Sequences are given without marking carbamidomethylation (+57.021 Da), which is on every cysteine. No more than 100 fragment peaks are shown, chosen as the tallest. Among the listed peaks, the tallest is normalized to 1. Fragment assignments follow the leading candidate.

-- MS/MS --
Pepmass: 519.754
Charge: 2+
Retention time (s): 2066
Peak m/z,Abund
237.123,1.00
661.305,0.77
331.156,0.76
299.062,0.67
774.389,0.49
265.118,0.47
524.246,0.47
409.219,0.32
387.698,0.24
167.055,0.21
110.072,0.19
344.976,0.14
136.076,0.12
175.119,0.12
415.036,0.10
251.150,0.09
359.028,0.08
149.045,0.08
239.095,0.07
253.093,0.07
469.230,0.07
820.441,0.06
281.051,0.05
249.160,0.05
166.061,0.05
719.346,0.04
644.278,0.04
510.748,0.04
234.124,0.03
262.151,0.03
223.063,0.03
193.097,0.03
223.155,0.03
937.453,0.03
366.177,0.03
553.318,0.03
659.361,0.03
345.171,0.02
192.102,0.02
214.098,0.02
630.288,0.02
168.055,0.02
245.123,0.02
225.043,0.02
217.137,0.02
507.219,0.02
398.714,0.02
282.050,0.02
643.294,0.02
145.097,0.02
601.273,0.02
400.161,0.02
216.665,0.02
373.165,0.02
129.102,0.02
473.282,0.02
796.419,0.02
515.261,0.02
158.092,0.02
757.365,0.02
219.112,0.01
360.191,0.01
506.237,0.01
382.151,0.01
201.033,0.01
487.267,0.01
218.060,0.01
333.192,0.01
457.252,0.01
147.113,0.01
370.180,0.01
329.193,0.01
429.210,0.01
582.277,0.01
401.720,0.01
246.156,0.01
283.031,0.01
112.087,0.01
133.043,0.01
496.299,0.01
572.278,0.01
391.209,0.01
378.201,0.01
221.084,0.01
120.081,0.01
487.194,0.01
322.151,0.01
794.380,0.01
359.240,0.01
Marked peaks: y1 +R 175.119; y2 +S 262.151; y3 +F 409.219; y4 +D 524.246; y5 +H 661.305; y5++ 331.156; y6 +I 774.389; y6++ 387.698; y7 +Y 937.453; y7++ 469.230; b2 +TY 265.118; b3 +I 378.201; b4 +H 515.261; b5 +D 630.288; y1-NH3 158.092; y2-NH3 245.123; y3-H2O 391.209; y4-H2O 506.237; y4-NH3 507.219; y5-H2O 643.294; y5-NH3 644.278; y5-H2O++ 322.151; y6-NH3 757.365; b3-H2O 360.191; a2 237.123; a4 487.267; prec-H2O++ 510.748; internal IH-CO 223.155; internal IH 251.150; internal HD 253.093; internal IHD 366.177; internal HDF 400.161; internal HDFS 487.194; immonium H 110.072; immonium R-NH3 112.087; immonium F 120.081; immonium Y 136.076
Best hit: TYIHDFSR
Assignment confidence: near certain, 99%
PTMs: none
Formula: C47H67N13O14
Explained intensity: 71%
Cleavages seen: 7 of 7
From protein: Mitochondrial outer membrane protein OM14 C-terminal domain-containing protein (A0A0F7SME8)
Organism: Phaffia rhodozyma
Observed mass: 1037.493 Da
Residues the ladder does not order: none

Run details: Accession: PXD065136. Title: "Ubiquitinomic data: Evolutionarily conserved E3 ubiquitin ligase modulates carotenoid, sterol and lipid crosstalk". Taxon: Phaffia rhodozyma. Sample details: strain: CBS 6938; material: cells; time: 12 h culture; extract: K-ε-GG ubiquitin remnant peptide enrichment. Protease: trypsin. The spectra come from Q Exactive HF-X, and fragmentation was by HCD.